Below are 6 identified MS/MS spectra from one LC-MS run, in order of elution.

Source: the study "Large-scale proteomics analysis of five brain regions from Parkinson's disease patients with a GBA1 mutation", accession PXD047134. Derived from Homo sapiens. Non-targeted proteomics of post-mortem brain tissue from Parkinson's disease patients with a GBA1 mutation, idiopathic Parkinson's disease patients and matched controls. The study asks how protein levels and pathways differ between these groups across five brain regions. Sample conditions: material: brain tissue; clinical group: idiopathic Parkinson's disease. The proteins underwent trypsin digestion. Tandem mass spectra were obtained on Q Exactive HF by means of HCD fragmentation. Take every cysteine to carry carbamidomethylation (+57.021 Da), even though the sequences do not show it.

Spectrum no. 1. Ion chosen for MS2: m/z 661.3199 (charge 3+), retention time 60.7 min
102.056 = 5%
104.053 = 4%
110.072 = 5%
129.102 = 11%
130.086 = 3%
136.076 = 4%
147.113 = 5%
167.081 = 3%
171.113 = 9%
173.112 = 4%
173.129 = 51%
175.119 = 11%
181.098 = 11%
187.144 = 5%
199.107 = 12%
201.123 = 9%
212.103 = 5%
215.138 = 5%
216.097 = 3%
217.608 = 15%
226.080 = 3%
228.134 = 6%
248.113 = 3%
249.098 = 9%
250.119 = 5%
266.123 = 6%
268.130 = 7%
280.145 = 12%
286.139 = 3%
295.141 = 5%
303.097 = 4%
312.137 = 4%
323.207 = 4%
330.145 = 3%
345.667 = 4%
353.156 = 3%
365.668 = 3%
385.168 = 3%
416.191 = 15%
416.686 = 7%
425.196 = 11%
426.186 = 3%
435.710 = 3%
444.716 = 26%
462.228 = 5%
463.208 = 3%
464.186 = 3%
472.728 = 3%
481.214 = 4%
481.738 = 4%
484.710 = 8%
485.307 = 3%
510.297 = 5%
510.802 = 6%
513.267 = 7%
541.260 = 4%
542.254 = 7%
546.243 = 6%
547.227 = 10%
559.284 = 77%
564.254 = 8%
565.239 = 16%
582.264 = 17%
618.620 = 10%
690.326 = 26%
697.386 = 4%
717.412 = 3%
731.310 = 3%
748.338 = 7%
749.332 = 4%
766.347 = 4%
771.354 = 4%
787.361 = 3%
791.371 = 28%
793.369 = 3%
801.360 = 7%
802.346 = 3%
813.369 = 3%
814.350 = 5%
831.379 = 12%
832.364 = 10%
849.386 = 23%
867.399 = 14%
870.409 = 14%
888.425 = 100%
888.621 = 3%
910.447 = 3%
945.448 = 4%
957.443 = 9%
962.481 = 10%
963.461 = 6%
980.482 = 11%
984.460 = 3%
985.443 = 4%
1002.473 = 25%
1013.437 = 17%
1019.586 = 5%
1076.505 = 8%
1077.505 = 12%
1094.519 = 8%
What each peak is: y(1) +R = 175.12, y(4) +ASE = 462.23, y(5) +P = 559.28, y(5)²⁺ = 280.15, y(6) +M = 690.33, y(6)²⁺ = 345.67, y(7) +T = 791.37, y(8) +P = 888.43, y(8)²⁺ = 444.72, y(9) +N = 1002.47, b(2) +QH = 266.12, b(3) +S = 353.16, b(4) +Q = 481.21, b(5) +T = 582.26, b(7) +PS = 766.35, b(8) +T = 867.40, b(9) +L = 980.48, b(10) +N = 1094.52, y(5)-NH3 = 542.25, y(8)-H2O = 870.41, y(8)-H2O²⁺ = 435.71, y(9)-H2O = 984.46, y(9)-NH3 = 985.44, b(2)-H2O = 248.11, b(2)-NH3 = 249.10, b(4)-H2O = 463.21, b(4)-NH3 = 464.19, b(5)-H2O = 564.25, b(5)-NH3 = 565.24, b(7)-H2O = 748.34, b(7)-NH3 = 749.33, b(8)-H2O = 849.39, b(8)-H2O²⁺ = 425.20, b(9)-H2O = 962.48, b(9)-NH3 = 963.46, b(9)-H2O²⁺ = 481.74, b(10)-H2O = 1076.51, b(10)-NH3 = 1077.51, b(16)-NH3²⁺ = 831.38, int. TP-CO = 171.11, int. TP-H2O = 181.10, int. TL-CO = 187.14, int. TP = 199.11, int. NP = 212.10, int. TL = 215.14, int. SQ = 216.10, int. LN = 228.13, int. TPS-H2O = 268.13, int. TPS = 286.14, int. PSTLN = 513.27, Imm-E = 102.06, Imm-M = 104.05, Imm-H = 110.07
Sequence: QHSQTPSTLNPTMPASER, probability 0.99
Chemical formula: C81H132N26O30S; Observed mass: 1980.938 Da

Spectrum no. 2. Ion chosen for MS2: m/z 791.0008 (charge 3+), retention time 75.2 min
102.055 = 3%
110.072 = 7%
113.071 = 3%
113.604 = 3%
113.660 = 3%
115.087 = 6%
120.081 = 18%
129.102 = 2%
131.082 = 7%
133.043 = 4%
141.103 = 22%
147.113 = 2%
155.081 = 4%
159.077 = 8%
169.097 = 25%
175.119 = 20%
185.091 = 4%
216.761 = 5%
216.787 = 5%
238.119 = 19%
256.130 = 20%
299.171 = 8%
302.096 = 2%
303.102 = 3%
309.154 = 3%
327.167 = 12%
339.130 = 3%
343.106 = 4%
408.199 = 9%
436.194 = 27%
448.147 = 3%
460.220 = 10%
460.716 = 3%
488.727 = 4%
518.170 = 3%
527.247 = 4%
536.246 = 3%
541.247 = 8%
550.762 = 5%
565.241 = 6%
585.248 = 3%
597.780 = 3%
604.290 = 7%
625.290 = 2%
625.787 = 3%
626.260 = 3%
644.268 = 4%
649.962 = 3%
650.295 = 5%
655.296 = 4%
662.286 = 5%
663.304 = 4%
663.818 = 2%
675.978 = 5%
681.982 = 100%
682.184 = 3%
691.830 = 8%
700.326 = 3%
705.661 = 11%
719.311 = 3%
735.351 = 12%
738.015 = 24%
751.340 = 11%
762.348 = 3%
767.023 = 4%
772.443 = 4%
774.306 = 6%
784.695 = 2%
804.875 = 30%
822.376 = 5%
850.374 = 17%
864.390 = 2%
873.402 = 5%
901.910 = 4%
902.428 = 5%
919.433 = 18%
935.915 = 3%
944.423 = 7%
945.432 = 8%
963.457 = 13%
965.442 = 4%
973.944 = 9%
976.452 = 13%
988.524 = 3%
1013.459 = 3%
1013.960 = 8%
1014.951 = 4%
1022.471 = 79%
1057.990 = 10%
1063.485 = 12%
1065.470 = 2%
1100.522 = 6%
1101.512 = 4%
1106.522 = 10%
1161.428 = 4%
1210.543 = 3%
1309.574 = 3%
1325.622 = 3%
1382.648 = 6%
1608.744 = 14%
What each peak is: y(1) +K = 147.11, y(5) = 536.25, y(6) +N = 650.30, y(7) +T = 751.34, y(8) +A = 822.38, y(9) +P = 919.43, y(9)²⁺ = 460.22, y(10) +G = 976.45, y(10)²⁺ = 488.73, y(11) +S = 1063.49, y(12) +F = 1210.54, b(4) = 448.15, b(6) +PV = 644.27, b(11) = 1161.43, y(1)-H2O = 129.10, y(14)-NH3²⁺ = 719.31, b(3)-H2O = 343.11, b(6)-H2O = 626.26, a(1) = 102.06, Imm-F = 120.08, Imm-C(cam) = 133.04
Sequence: EACSPVSEGDEFSGPATNTCGAK, probability 0.90
Chemical formula: C95H147N27O40S2; Observed mass: 2369.981 Da
Further peaks fit a co-eluting peptide: ASPAPGSGHPEGPGAHLDMNSLDR (3+, m/z 790.70): b(2) = 159.08, y(1) = 175.12, b(3) = 256.13, b(4) = 327.17, b(8) = 625.29, b(9) = 762.35, y(7) = 850.37, y(8) = 963.46, y(9) = 1100.52, y(12) = 1325.62, y(13) = 1382.65, y(15) = 1608.74

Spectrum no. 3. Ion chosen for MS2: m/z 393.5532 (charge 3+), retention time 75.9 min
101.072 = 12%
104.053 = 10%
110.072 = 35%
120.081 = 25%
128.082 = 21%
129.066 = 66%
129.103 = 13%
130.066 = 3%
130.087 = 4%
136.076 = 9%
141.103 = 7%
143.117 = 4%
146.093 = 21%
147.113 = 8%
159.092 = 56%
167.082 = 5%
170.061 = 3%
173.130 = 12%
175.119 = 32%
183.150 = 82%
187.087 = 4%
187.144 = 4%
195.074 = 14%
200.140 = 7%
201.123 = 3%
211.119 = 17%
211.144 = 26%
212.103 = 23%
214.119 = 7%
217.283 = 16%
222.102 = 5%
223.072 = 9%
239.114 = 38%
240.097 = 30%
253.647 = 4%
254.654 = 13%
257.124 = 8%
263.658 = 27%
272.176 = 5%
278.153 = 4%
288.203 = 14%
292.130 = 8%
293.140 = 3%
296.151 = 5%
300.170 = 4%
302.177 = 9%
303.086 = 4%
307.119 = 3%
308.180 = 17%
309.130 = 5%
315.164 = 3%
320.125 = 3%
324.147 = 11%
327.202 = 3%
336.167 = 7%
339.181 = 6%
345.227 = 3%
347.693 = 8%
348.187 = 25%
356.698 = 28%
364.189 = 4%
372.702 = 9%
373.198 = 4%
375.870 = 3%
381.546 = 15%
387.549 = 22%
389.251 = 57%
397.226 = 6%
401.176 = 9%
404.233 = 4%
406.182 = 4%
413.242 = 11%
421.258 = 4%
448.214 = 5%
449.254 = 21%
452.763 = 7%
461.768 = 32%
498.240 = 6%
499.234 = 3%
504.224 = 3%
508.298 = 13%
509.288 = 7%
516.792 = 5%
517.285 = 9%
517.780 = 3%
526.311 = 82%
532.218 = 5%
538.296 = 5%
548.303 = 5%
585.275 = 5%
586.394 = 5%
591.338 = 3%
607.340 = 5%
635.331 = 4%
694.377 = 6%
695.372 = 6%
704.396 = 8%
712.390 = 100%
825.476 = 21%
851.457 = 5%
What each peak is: y(1) +R = 175.12, y(2) +L = 288.20, y(3) +T = 389.25, y(4) +H = 526.31, y(4)²⁺ = 263.66, y(5) +W = 712.39, y(5)²⁺ = 356.70, y(6) +I = 825.48, y(6)²⁺ = 413.24, y(7)²⁺ +P = 461.77, y(7)³⁺ = 308.18, b(2) +QQ = 257.12, y(4)-H2O = 508.30, y(4)-NH3 = 509.29, y(4)-H2O²⁺ = 254.65, y(5)-H2O = 694.38, y(5)-NH3 = 695.37, y(5)-H2O²⁺ = 347.69, y(5)-NH3²⁺ = 348.19, y(6)-H2O²⁺ = 404.23, y(7)-H2O²⁺ = 452.76, y(8)-H2O²⁺ = 516.79, y(8)-NH3²⁺ = 517.29, b(2)-H2O = 239.11, b(2)-NH3 = 240.10, b(3)-H2O = 336.17, b(4)-H2O = 449.25, b(5)-H2O = 635.33, a(1) = 101.07, prec-H2O³⁺ = 387.55, int. PI-CO = 183.15, int. PI = 211.14, int. IW-CO = 272.18, int. WH-CO = 296.15, int. IW = 300.17, int. WH = 324.15, int. PIW = 397.23, Imm-H = 110.07, Imm-W = 159.09
Sequence: QQPIWHTLR, probability 0.99
Chemical formula: C54H83N17O13; Observed mass: 1177.638 Da

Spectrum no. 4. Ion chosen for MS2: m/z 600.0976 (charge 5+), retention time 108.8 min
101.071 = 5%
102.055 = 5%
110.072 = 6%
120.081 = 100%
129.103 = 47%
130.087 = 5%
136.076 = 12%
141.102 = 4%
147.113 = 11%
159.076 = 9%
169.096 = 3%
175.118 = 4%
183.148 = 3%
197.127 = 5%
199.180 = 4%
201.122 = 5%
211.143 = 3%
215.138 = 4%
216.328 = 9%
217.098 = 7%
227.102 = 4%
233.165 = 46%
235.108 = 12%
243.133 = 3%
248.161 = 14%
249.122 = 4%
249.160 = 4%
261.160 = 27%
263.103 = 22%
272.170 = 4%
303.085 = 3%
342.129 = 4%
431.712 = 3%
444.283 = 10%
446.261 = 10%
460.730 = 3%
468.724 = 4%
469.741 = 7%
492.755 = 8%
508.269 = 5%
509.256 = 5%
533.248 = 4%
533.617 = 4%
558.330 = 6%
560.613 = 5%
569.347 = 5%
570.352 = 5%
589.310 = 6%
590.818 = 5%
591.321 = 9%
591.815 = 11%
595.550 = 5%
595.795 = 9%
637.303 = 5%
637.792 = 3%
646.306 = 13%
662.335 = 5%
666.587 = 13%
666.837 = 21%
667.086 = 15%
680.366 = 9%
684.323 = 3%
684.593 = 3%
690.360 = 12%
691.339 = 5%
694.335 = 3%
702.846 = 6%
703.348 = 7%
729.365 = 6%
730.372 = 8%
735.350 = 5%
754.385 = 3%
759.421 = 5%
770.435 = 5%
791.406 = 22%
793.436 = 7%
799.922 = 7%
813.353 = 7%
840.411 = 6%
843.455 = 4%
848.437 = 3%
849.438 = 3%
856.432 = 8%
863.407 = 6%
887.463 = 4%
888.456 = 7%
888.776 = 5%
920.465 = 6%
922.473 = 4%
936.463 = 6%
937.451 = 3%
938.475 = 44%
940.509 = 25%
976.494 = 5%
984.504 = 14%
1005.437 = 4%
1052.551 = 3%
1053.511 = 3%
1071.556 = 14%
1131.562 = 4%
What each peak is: y(1) +K = 147.11, y(2) +T = 248.16, y(4) +PV = 444.28, y(5) +N = 558.33, y(8) +DDV = 887.46, y(9) +P = 984.50, y(9)²⁺ = 492.76, y(10) +F = 1131.56, y(14)²⁺ = 799.92, y(14)³⁺ = 533.62, y(17)³⁺ +EKE = 662.34, y(23)³⁺ = 888.46, b(2) +FD = 263.10, y(1)-H2O = 129.10, y(1)-NH3 = 130.09, y(14)-NH3²⁺ = 791.41, a(2) = 235.11, int. PED = 342.13, Imm-E = 102.06, Imm-H = 110.07, Imm-F = 120.08
Sequence: FDAPEDSHLEKEPLEKFPDDVNPVTK, probability 0.90
Chemical formula: C134H202N32O46; Observed mass: 2995.452 Da

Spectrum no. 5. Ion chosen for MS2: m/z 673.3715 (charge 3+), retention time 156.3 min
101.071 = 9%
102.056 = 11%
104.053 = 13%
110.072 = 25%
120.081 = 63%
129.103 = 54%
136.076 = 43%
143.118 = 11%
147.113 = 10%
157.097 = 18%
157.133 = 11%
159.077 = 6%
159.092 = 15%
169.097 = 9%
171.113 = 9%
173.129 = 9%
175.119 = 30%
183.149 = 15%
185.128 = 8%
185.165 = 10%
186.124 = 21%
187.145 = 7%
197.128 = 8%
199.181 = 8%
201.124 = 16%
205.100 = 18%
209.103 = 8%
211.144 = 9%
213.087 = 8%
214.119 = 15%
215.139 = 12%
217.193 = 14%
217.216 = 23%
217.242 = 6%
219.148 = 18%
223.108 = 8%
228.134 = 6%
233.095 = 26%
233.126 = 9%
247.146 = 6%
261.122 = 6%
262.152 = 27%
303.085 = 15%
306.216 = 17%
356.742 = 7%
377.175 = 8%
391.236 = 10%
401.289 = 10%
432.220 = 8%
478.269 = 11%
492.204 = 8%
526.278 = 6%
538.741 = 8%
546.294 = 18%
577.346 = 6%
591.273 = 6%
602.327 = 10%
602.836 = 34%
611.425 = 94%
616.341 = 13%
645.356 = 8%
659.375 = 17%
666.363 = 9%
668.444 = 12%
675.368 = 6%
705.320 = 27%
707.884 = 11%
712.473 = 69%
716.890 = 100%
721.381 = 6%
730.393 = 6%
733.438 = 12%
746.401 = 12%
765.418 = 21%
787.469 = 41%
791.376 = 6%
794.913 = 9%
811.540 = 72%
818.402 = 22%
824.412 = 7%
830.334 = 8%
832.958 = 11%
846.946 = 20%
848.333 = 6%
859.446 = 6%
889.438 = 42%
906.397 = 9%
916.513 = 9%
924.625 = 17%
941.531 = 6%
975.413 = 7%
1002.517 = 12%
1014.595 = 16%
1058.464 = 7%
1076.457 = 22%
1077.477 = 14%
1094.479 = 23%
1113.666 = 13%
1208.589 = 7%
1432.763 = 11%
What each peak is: y(1) +R = 175.12, y(3) +IL = 401.29, y(5) +PI = 611.43, y(5)²⁺ = 306.22, y(6) +T = 712.47, y(6)²⁺ = 356.74, y(7) +V = 811.54, y(8) +I = 924.63, b(2) +FV = 247.15, b(6) = 791.38, b(7) +D = 906.40, b(9) +ST = 1094.48, b(8)-H2O = 975.41, b(9)-H2O²⁺ = 538.74, a(2) = 219.15, Imm-F = 120.08, Imm-W = 159.09
Sequence: FVKWDDDSTIVTPIILR, probability 0.99
Chemical formula: C94H148N22O27; Observed mass: 2017.093 Da
Further peaks fit a co-eluting peptide: TMVNLPVISPFK (2+, m/z 673.38): y(1) = 147.11, b(2) = 233.10, y(3) = 391.24, y(4) = 478.27, y(7) = 787.47, y(9) = 1014.60, y(10) = 1113.67

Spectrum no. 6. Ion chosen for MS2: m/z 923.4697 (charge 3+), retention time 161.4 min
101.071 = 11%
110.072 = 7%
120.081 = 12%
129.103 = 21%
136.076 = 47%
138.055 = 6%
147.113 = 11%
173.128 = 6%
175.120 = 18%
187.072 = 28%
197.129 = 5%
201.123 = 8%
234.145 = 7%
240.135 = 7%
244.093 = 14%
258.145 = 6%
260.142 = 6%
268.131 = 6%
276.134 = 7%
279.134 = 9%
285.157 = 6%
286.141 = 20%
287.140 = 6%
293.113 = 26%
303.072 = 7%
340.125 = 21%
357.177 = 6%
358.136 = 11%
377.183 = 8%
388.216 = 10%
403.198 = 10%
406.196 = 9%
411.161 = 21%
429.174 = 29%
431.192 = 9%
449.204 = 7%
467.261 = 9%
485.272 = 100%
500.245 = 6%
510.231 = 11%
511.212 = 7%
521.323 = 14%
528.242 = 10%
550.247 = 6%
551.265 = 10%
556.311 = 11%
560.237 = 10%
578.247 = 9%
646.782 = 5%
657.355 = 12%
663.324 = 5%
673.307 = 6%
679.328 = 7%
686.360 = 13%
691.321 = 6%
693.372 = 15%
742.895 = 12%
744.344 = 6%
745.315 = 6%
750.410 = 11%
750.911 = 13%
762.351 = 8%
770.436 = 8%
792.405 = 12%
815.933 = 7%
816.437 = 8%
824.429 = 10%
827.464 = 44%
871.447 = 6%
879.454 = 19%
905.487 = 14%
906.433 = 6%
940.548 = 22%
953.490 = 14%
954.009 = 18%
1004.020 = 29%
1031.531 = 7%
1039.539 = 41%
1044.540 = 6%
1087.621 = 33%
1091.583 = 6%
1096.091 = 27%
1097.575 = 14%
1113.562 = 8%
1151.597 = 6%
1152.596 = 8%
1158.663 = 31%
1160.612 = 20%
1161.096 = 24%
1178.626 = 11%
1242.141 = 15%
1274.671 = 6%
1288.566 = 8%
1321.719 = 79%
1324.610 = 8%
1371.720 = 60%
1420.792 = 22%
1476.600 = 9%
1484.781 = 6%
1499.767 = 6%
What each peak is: y(1) +R = 175.12, y(4) +AFK = 521.32, y(6) +GD = 693.37, y(7) +W = 879.45, y(10) +PAL = 1160.61, y(12) +GG = 1274.67, y(13) +P = 1371.72, y(13)²⁺ = 686.36, y(14)²⁺ +K = 750.41, y(15)²⁺ +M = 815.93, y(17)²⁺ +FQ = 953.49, y(18)²⁺ +T = 1004.02, y(19)²⁺ +A = 1039.54, y(20)²⁺ +L = 1096.09, y(22)²⁺ +YE = 1242.14, b(2) +EG = 187.07, b(3) +V = 286.14, b(4) +Y = 449.20, b(5) +E = 578.25, y(16)-NH3²⁺ = 871.45, y(21)-H2O²⁺ = 1151.60, b(3)-H2O = 268.13, b(4)-H2O = 431.19, b(5)-H2O = 560.24, a(3) = 258.15, int. GDA = 244.09, int. TFQ = 377.18, int. YEL = 406.20, Imm-Q = 101.07, Imm-F = 120.08, Imm-Y = 136.08, y(14)²⁺+i = 750.91, y(15)²⁺+i = 816.44
Sequence: EGVYELATFQMKPGGPALWGDAFKR, probability 0.99
Chemical formula: C128H190N32O35S; Observed mass: 2767.387 Da